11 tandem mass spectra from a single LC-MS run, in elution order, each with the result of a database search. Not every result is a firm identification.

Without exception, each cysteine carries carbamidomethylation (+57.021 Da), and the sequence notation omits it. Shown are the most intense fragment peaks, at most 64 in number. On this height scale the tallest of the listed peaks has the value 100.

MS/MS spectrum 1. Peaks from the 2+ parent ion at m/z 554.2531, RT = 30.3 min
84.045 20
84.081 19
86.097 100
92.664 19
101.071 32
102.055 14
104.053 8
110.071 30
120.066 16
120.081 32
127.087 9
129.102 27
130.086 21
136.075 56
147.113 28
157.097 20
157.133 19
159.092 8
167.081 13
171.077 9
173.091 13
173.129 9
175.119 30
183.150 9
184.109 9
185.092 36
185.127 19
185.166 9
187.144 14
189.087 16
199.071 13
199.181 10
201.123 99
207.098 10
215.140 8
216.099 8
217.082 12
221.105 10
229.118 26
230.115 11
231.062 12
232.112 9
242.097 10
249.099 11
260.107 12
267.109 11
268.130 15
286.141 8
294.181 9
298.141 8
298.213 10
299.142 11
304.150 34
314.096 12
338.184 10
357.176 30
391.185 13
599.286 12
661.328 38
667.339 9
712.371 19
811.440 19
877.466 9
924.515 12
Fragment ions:
immonium L/I: 86.097
a2: 201.123
y3: 304.150
immonium Q: 101.071
b3: 357.176
b2: 229.118
immonium Q-NH3: 84.045
y1: 120.066
y2-H2O: 189.087
y1-H2O: 102.055
y4: 391.185
y2: 207.098
y3-H2O: 286.141
immonium M: 104.053
First choice: DIQMTQSPST
Est. probability: 99%
Formula: C44H74N12O19S; Share of listed intensity explained: 35%

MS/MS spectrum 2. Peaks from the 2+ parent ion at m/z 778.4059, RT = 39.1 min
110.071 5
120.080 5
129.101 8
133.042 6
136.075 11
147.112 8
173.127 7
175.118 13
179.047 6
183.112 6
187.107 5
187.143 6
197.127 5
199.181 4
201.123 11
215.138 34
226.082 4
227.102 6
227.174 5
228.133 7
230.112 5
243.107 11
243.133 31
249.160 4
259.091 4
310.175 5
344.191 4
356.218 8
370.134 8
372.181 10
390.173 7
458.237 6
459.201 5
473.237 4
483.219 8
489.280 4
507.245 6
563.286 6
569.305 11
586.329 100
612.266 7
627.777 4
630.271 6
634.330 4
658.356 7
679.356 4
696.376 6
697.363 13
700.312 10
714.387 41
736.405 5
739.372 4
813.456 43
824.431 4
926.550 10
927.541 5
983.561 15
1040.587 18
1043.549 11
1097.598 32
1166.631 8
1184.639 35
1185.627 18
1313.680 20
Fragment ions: none made
First choice: unknown

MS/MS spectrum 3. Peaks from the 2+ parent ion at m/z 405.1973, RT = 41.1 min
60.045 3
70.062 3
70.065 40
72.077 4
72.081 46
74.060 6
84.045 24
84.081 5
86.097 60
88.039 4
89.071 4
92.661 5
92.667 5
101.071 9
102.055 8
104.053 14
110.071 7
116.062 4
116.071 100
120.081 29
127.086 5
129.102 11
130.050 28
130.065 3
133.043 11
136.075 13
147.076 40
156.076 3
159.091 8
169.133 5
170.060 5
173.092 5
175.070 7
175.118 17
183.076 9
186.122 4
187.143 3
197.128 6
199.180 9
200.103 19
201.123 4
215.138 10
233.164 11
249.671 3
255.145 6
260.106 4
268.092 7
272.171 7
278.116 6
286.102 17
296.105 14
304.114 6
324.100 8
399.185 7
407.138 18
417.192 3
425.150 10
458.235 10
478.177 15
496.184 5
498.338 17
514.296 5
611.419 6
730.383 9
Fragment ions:
y1: 116.071
immonium V: 72.081
immonium P: 70.065
b3-H2O: 407.138
b4-H2O: 478.177
a2: 296.105
immonium Y: 136.075
a1: 133.043
b3: 425.150
y2: 215.138
b2: 324.100
y2-H2O: 197.128
immonium T: 74.060
b4: 496.184
First choice: CYTAVVP
Est. probability: 95%
Formula: C36H56N8O11S; Share of listed intensity explained: 38%

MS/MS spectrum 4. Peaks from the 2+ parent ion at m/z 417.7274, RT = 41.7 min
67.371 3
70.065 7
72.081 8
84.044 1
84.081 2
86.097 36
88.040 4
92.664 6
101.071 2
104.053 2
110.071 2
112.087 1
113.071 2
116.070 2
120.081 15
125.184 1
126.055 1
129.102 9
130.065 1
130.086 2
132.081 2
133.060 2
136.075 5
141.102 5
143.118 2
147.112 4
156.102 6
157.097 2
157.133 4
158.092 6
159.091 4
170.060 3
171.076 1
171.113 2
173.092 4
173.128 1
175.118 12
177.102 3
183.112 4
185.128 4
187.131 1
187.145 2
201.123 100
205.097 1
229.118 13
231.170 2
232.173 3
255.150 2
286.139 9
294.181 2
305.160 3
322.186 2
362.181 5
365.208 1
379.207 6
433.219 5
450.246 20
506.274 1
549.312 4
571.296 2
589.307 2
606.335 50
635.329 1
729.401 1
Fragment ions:
a2: 201.123
y6: 606.335
immonium L/I: 86.097
y4: 450.246
immonium F: 120.081
b2: 229.118
y1: 175.118
int GV-CO: 129.102
b3: 286.139
immonium V: 72.081
y1-NH3: 158.092
y3: 379.207
y4-NH3: 433.219
y3-NH3: 362.181
y5: 549.312
a1: 88.040
y2-NH3: 305.160
int GF-CO: 177.102
int GV: 157.097
int IG-CO: 143.118
y6-NH3: 589.307
y2: 322.186
int IG: 171.113
immonium R-NH3: 112.087
int GF: 205.097
First choice: DIGVAGFR
Est. probability: 99%
Formula: C37H59N11O11; Share of listed intensity explained: 76%

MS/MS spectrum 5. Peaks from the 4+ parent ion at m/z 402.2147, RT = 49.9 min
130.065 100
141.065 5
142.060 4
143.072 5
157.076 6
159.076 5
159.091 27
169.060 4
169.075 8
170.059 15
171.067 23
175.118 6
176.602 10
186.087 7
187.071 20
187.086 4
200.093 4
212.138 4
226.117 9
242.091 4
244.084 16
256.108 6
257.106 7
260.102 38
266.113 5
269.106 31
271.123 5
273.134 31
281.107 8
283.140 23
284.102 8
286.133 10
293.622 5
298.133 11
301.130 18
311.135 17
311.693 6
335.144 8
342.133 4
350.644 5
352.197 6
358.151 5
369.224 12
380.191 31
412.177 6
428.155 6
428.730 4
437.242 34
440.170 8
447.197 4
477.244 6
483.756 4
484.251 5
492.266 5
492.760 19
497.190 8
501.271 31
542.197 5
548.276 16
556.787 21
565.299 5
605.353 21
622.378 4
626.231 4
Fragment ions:
y8(2+): 437.242
y9(2+): 501.271
b4: 380.191
b3: 283.140
y5-NH3: 605.353
y10-NH3(2+): 556.787
y9-NH3(2+): 492.760
y3: 369.224
y3-NH3(2+): 176.602
b2: 226.117
b5: 477.244
y3-NH3: 352.197
y1: 175.118
y5(2+): 311.693
y10(2+): 565.299
b3-NH3: 266.113
y5: 622.378
y8-NH3(2+): 428.730
First choice: PQGPPQQGGHPRPPR
Est. probability: 90%
Formula: C69H108N26O19; Share of listed intensity explained: 32%

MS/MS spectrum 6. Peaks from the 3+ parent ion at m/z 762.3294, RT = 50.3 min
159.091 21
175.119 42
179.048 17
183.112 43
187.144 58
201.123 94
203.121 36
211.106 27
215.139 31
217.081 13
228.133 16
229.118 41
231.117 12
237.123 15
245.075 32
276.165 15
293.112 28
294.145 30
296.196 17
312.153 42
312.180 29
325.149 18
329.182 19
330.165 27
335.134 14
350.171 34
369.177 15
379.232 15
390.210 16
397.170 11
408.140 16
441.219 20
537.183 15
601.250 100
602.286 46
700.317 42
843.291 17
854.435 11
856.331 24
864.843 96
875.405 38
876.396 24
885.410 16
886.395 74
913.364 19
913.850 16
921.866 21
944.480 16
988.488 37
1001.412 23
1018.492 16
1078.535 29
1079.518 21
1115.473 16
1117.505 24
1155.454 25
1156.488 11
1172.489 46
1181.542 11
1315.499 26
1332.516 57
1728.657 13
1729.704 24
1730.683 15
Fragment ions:
y4: 601.250
y14(2+): 864.843
a2: 201.123
y6: 886.395
int TI-CO: 187.144
y10: 1332.516
y9: 1172.489
y1: 175.119
b3-H2O: 312.153
y5: 700.317
b2: 229.118
int TI: 215.139
y2: 312.180
b2-H2O: 211.106
b3: 330.165
y10-NH3: 1315.499
y9-NH3: 1155.454
y14-NH3(2+): 856.331
immonium W: 159.091
y15(2+): 921.866
y3: 441.219
int TIN: 329.182
y8: 1115.473
int IN: 228.133
int PD[-18.0106]TT: 397.170
First choice: EVTINPD[-18.0106]TTCGNDWVCEHR
Est. probability: 60%
Runners-up: EVTINPDT[-18.0106]TCGNDWVCEHR - 15%; EVTINPDTT[-18.0106]CGNDWVCEHR - 15%
The fragments leave the site open.

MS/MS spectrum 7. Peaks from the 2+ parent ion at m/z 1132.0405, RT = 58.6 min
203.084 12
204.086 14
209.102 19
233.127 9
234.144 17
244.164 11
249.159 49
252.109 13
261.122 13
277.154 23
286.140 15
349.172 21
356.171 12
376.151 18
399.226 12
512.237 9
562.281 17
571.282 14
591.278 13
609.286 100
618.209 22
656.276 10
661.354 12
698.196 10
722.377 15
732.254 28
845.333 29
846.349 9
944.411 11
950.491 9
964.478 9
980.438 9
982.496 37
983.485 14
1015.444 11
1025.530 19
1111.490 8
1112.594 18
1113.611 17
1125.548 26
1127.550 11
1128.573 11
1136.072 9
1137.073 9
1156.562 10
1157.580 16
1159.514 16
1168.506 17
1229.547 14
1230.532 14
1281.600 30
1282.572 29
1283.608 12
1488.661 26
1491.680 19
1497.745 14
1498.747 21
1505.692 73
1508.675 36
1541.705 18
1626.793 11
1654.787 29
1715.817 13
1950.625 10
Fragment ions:
y5: 609.286
y8: 982.496
b12: 1281.600
b15: 1654.787
y3: 349.172
int PYD: 376.151
b14: 1541.705
b11: 1168.506
y2: 234.144
y6: 722.377
y5-H2O: 591.278
b2: 203.084
a15: 1626.793
b6-NH3: 656.276
y8-H2O: 964.478
y4: 512.237
b10: 1111.490
First choice: MAVNQEVSDHGLPYLPYDSK
Est. probability: 90%
Formula: C100H151N25O33S; Share of listed intensity explained: 31%

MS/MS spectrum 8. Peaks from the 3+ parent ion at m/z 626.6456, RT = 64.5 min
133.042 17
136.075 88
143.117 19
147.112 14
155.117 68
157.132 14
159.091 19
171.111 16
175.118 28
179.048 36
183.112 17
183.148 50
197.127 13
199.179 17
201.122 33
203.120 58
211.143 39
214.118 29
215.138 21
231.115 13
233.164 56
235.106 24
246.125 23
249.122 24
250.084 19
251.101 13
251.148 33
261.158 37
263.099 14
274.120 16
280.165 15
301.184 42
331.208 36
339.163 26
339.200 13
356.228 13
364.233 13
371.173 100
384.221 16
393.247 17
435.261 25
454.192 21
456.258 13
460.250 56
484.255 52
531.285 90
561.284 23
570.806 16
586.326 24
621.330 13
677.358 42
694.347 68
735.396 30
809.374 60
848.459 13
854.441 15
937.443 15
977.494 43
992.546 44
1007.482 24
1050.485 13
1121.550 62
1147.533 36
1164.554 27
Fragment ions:
b3: 371.173
y5: 531.285
immonium Y: 136.075
y6: 694.347
y10: 1121.550
y7: 809.374
y4: 460.250
b4: 484.255
y3: 331.208
y1: 175.118
y6-NH3(2+): 339.163
y9-NH3: 1007.482
y10(2+): 561.284
a2: 246.125
immonium C(cam): 133.042
b2: 274.120
a4: 456.258
First choice: [+43.0058]-VMPICLPSKDYAEVGR
Est. probability: 85%
Formula: C81H132N22O25S2; Share of listed intensity explained: 39%

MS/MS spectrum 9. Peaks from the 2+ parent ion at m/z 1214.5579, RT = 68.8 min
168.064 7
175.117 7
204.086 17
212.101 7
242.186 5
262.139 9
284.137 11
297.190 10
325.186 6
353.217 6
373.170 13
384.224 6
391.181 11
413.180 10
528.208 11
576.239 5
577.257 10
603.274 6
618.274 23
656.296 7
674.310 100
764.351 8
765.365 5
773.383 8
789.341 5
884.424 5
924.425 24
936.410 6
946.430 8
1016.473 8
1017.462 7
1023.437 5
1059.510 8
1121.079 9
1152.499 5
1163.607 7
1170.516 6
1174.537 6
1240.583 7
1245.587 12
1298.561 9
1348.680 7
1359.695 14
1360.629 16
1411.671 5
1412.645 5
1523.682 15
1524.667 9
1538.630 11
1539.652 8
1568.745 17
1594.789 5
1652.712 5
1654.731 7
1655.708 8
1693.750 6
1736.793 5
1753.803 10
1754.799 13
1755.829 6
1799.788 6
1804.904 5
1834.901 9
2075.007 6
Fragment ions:
y5: 674.310
b14: 1754.799
y3-H2O: 373.170
int PWED: 528.208
int PW: 284.137
y3: 391.181
y4: 577.257
int PWE: 413.180
y2: 262.139
b10: 1298.561
y6: 773.383
b13: 1655.708
y5-H2O: 656.296
y10-H2O: 1240.583
y8: 1017.462
y14: 1799.788
b9: 1170.516
b7: 936.410
b3-H2O: 353.217
b11: 1411.671
b2: 242.186
y7-H2O: 884.424
b9-H2O: 1152.499
b14-H2O: 1736.793
y13: 1652.712
b8: 1023.437
First choice: LKEEEFCSFQIN[+0.9840]EVPWEDK
Est. probability: 75%
Runners-up: LKEEEFCSFQINEVPWEDK via the M+1 peak - 10%; LKEEEFCSFQ[+0.9840]INEVPWEDK - 5%

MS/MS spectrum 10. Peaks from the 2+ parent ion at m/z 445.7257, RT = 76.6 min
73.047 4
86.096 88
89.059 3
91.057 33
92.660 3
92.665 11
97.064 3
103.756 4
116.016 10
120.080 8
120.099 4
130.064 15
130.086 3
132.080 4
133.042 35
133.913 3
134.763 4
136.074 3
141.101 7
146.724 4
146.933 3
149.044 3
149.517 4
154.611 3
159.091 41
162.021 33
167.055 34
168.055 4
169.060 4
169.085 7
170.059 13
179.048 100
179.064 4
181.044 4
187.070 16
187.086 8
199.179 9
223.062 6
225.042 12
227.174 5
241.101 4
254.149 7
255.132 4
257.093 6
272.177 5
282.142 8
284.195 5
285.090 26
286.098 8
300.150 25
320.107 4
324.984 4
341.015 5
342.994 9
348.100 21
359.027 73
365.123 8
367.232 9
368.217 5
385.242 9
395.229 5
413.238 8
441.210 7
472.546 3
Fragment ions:
y1: 179.048
immonium L/I: 86.096
immonium W: 159.091
immonium C(cam): 133.042
b3: 300.150
b2: 187.070
a4: 385.242
y2: 365.123
b3-H2O: 282.142
b4: 413.238
int GLL: 284.195
b4-H2O: 395.229
b2-H2O: 169.060
First choice: EGLLLWC
Est. probability: 95%
Formula: C41H63N9O11S; Share of listed intensity explained: 42%

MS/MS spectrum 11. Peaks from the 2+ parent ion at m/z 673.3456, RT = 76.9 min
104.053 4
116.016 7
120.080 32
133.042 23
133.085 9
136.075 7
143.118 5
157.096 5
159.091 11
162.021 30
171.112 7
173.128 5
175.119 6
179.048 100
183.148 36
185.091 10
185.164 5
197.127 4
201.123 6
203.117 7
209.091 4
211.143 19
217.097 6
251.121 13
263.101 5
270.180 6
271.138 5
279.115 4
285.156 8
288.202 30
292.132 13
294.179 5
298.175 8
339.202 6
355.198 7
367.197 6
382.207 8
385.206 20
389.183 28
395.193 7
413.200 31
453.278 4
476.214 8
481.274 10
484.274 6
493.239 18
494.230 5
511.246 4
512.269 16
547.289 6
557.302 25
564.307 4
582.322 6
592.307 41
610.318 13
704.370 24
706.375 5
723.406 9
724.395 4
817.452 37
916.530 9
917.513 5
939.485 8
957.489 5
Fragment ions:
y1: 179.048
b6-H2O: 592.307
immonium F: 120.080
y3: 389.183
immonium C(cam): 133.042
b5-H2O: 493.239
b6: 610.318
y2: 292.132
int PLGNV: 481.274
b7: 723.406
int SPI: 298.175
int LGN: 285.156
y4: 476.214
b9-H2O: 939.485
int PLGN: 382.207
a6: 582.322
int GNV: 271.138
b7-NH3: 706.375
b9: 957.489
b5: 511.246
b2-H2O: 209.091
First choice: EPLGNVLFSPIC
Est. probability: 99%
Formula: C61H96N14O18S; Share of listed intensity explained: 43%

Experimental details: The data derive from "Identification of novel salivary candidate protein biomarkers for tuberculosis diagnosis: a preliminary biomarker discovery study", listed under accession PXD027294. Organism of origin: Homo sapiens. Recorded for this sample: material: saliva. The sample was digested using trypsin. MS2 spectra: HCD, acquired on Q Exactive.